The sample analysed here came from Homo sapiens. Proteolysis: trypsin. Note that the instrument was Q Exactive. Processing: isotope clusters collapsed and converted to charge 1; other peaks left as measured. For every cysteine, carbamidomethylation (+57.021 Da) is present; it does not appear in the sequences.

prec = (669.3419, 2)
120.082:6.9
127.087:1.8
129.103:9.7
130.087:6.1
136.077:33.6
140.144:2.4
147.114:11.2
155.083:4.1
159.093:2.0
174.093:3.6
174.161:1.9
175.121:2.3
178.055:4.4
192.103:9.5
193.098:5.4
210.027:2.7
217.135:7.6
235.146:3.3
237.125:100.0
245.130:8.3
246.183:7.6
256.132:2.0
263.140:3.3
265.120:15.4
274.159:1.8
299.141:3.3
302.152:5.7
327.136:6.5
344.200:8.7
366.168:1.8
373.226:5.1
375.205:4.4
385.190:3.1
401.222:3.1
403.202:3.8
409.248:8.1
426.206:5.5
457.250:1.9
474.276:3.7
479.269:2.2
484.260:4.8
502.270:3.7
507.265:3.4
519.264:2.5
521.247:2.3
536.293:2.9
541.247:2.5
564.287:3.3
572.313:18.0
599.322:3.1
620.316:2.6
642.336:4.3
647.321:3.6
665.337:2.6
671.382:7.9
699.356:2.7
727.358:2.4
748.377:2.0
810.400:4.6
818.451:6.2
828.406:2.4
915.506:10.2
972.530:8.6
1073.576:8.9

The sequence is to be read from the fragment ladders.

For precursor m/z 669.3419 and charge 2+: neutral mass 1336.669 Da.

y series, C-terminal residue first, counted from water plus a proton (19.018):
y1 147.114: +128.096 = K
y2 246.183: +99.069 = V
y3 409.248: +163.065 = Y
y4 572.313: +163.065 = Y
y5 671.382: +99.069 = V
y6 818.451: +147.069 = F
y7 915.506: +97.055 = P
y8 972.530: +57.024 = G
y9 1073.576: +101.046 = T
The gap from the last y ion to the whole peptide (MH+) is 264.10, which corresponds to a gap that may be T + Y (this step gives no order)

b ladder from the N-terminus, baseline proton = 1.007:
b2 265.120: +264.113 = a gap that may be T + Y (this step gives no order)
b3 366.168: +101.048 = T

That gives [gap 264.113]TGPFVYYVK; these steps do not settle the rest.

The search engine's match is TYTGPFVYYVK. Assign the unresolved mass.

264.113: TY, 264.111 by calculation
Its calculated mass is 1336.670 Da, and the precursor gives 1336.669.

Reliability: near certain
What each peak is: 120.082 (immonium F) | 127.087 (internal-GP-28) | 129.103 (y1-18) | 130.087 (y1-17) | 136.077 (immonium Y) | 147.114 (y1) | 155.083 (internal-GP) | 217.135 (internal-PF-28) | 235.146 (internal-VY-28) | 237.125 (a2) | 245.130 (internal-PF) | 246.183 (y2) | 256.132 (internal-TGP) | 263.140 (internal-VY) | 265.120 (b2) | 299.141 (internal-YY-28) | 302.152 (internal-GPF) | 327.136 (internal-YY) | 344.200 (internal-PFV) | 366.168 (b3) | 401.222 (internal-GPFV) | 403.202 (internal-TGPF) | 409.248 (y3) | 426.206 (internal-VYY) | 507.265 (internal-PFVY) | 572.313 (y4) | 671.382 (y5) | 748.377 (b7-18) | 818.451 (y6) | 915.506 (y7) | 972.530 (y8) | 1073.576 (y9)